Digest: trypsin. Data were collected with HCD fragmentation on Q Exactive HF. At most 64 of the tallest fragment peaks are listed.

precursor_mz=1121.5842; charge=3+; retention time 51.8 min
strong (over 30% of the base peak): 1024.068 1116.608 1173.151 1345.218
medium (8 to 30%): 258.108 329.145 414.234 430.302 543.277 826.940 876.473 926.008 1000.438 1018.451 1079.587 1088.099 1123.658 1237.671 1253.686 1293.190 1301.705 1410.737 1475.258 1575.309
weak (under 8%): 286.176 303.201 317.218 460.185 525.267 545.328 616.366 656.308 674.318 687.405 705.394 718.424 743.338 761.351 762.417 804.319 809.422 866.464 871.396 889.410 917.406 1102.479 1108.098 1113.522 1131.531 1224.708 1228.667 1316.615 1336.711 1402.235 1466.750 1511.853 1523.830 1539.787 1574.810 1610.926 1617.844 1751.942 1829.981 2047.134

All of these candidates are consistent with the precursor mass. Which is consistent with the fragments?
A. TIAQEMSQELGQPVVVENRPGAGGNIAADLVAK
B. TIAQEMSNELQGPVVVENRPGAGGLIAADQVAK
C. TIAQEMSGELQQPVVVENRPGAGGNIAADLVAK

A - TIAQEMSQELGQPVVVENRPGAGGNIAADLVAK.

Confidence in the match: confident, 99%
Fragment ions: 317.218 [y3]; 430.302 [y4]; 545.328 [y5]; 616.366 [y6]; 687.405 [y7]; 1253.686 [y14]; 705.394 [y15^2]; 1523.830 [y16]; 762.417 [y16^2]; 826.940 [y17^2]; 1751.942 [y18]; 876.473 [y18^2]; 926.008 [y19^2]; 2047.134 [y21]; 1024.068 [y21^2]; 1088.099 [y22^2]; 1116.608 [y23^2]; 1173.151 [y24^2]; 1237.671 [y25^2]; 1301.705 [y26^2]; 1345.218 [y27^2]; 1410.737 [y28^2]; 1475.258 [y29^2]; 1574.810 [y31^2]; 286.176 [b3]; 414.234 [b4]; 543.277 [b5]; 674.318 [b6]; 761.351 [b7]; 889.410 [b8]; 1018.451 [b9]; 1131.531 [b10]; 1316.615 [b12]; 1079.587 [y22-17^2]; 1108.098 [y23-17^2]; 1228.667 [y25-18^2]; 1293.190 [y26-17^2]; 1336.711 [y27-17^2]; 1402.235 [y28-17^2]; 1466.750 [y29-17^2]; 525.267 [b5-18]; 656.308 [b6-18]; 743.338 [b7-18]; 871.396 [b8-18]; 1000.438 [b9-18]; 1113.522 [b10-18]; 258.108 [int QE]; 329.145 [int AQE]; 460.185 [int AQEM]; 1575.309 [y31^2 iso1]